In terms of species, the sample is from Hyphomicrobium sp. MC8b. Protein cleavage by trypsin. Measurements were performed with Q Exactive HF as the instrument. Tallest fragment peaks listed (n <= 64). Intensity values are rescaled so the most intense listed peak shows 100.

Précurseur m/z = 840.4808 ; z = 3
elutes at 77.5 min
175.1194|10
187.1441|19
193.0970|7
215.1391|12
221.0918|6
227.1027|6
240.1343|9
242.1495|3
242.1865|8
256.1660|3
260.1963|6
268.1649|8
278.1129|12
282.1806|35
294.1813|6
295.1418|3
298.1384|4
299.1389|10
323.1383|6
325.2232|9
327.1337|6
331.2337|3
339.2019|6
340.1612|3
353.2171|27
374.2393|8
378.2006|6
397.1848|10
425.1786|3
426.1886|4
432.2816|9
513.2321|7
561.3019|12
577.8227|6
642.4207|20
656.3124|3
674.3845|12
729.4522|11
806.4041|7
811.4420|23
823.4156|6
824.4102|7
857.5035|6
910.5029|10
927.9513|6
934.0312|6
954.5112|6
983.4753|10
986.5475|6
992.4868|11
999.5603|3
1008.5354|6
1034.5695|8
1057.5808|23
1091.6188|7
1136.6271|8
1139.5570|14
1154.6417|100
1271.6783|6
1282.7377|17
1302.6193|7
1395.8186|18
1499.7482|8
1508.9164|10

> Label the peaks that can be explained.
y2 +LK	260.1963
y3 +A	331.2337
y4 +T	432.2816
y6 +PL	642.4207
y7 +S	729.4522
y8 +Q	857.5035
y9 +E	986.5475
y10 +A	1057.5808
y11 +P	1154.6417
y11(2+)	577.8227
y12 +K	1282.7377
y13 +L	1395.8186
b3 +IAP	282.1806
b4 +A	353.2171
y2-H2O	242.1865
y11-H2O	1136.6271
a4	325.2232
internal LT-CO	187.1441
internal LT	215.1391
internal APA	240.1343
internal ALA	256.1660
internal PAE	298.1384
internal PAEQS	513.2321

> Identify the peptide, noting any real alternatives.
IAPALAMGNSVVLKPAEQSPLTALK
Estimated confidence: secure, 99%
Likely interfering peptide: GYGFIQPEEGGNDVFVHISAVER (3+, m/z 840.74): y1 175.1194, b2 221.0918, b3 278.1129, b4 425.1786, y5 561.3019, y6 674.3845, y7 811.4420, y8 910.5029, y11 1271.6783, y14 1499.7482